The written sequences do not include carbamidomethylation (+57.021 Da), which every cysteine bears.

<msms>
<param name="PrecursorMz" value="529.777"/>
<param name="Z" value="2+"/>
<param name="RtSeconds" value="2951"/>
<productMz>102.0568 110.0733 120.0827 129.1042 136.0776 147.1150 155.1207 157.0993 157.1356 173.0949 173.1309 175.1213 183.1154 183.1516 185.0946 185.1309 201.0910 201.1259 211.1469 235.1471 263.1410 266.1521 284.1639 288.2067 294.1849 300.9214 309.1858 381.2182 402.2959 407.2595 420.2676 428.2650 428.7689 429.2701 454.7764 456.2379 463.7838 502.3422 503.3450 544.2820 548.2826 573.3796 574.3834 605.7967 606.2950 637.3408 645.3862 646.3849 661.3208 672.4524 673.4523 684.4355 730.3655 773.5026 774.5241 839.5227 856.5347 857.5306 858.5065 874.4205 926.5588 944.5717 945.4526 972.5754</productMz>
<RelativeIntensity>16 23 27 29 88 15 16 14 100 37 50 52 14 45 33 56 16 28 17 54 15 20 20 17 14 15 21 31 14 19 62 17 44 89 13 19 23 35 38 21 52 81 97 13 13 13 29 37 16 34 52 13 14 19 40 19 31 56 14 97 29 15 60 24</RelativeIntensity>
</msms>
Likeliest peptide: LAGSWYSFK (99%)
Chemical formula: C52H71N11O13
Theoretical neutral mass: 1057.5233 Da
Share of listed intensity explained: 26%
Protein match: Patatin-like phospholipase family protein (RAK27_17120, A0AAW9KE15)
Species: Carnobacterium maltaromaticum
Fragment annotation: a2 at 157.1356, y7 at 874.4205, immonium Y at 136.0776, y8 at 945.4526, b2 at 185.1309, y3 at 381.2182, y1-H2O at 129.1042, immonium F at 120.0827, y4 at 544.2820, y1 at 147.1150, y5 at 730.3655, y2 at 294.1849

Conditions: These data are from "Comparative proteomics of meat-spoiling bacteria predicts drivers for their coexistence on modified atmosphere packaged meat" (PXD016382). Recorded for this sample: material: bacterial cells; medium: meat simulation medium; time: exponential growth phase. The enzyme used for digestion was trypsin. Acquisition: HCD on Q Exactive HF-X.